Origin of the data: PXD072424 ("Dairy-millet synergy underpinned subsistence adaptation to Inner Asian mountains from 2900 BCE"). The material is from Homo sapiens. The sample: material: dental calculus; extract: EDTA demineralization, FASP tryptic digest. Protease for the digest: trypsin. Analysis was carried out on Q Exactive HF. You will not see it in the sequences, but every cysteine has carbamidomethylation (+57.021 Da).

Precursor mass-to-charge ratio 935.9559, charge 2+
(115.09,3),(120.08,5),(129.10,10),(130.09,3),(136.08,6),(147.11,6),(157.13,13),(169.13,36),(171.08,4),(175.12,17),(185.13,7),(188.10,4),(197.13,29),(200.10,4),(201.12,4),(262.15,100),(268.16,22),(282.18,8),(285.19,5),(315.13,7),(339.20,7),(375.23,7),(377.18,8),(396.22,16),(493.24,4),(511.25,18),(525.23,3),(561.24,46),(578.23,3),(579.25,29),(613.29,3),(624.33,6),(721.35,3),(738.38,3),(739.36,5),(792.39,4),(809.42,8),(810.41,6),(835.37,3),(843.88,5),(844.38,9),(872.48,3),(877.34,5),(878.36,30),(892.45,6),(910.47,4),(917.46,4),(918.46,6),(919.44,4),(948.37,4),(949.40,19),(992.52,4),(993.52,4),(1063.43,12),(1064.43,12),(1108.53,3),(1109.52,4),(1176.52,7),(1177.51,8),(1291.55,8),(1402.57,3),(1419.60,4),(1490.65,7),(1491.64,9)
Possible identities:
#1 AIPVAQDLNAPSDW(ox)DSR (prob. 90%)
Intensity explained: 75% | Backbone bonds with an ion: 13 of 16 | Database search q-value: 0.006 | From protein: Osteopontin (SPP1, P10451) | Protein positions: 204-220 | Protein's organism: Homo sapiens | Neutral mass: 1869.897 Da | Residues the ladder does not order: A1-I2, P11-D13
Explained peaks:
| m/z | ion |
|---|---|
| 157.13 | a2 |
| 169.13 | int. PV-CO |
| 175.12 | y1 |
| 185.13 | b2 |
| 197.13 | int. PV |
| 200.10 | int. AQ |
| 262.15 | y2 |
| 268.16 | int. PVA |
| 282.18 | b3 |
| 315.13 | int. AQD |
| 377.18 | y3 |
| 396.22 | int. PVAQ |
| 511.25 | int. PVAQD |
| 561.24 | y4-H2O |
| 579.25 | y4 |
| 624.33 | int. PVAQDL |
| 835.37 | y15-NH3^2 |
| 843.88 | y15^2 |
| 844.38 | y15^2+i |
| 878.36 | y7 |
| 949.40 | y8 |
| 993.52 | b10 |
| 1063.43 | y9 |
| 1064.43 | y9+i |
| 1176.52 | y10 |
| 1177.51 | y10+i |
| 1291.55 | y11 |
| 1402.57 | y12-NH3 |
| 1419.60 | y12 |
| 1490.65 | y13 |